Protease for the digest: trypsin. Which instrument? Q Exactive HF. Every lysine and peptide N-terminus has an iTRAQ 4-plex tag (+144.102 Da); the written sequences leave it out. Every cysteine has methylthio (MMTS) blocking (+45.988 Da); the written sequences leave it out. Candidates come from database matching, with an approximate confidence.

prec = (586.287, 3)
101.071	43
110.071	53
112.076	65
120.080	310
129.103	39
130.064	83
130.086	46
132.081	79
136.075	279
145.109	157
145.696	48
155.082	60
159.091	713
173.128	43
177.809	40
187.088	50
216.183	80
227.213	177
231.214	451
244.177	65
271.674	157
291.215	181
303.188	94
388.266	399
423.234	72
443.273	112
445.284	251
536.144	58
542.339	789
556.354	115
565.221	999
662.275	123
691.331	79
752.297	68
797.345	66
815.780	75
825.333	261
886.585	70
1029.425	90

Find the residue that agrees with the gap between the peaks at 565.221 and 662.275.
Measured gap 97.054 versus residue mass 97.053: a match to proline (P).

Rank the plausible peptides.
1) VCGDPYFGWPGPK (confidence 0.99)

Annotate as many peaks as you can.
* 291.215 = y1
* 388.266 = y2
* 445.284 = y3
* 542.339 = y4
* 271.674 = y4^2
* 244.177 = b1
* 565.221 = b4
* 662.275 = b5
* 825.333 = b6
* 1029.425 = b8
* 216.183 = a1
* 797.345 = a6
* 155.082 = PG internal
* 120.080 = imm. F
* 136.075 = imm. Y
* 159.091 = imm. W
* 145.109 = cleaved tag

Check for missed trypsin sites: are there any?
No site was missed.

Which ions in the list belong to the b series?
b1, b4, b5, b6 and b8.

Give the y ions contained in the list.
y1, y2, y3 and y4.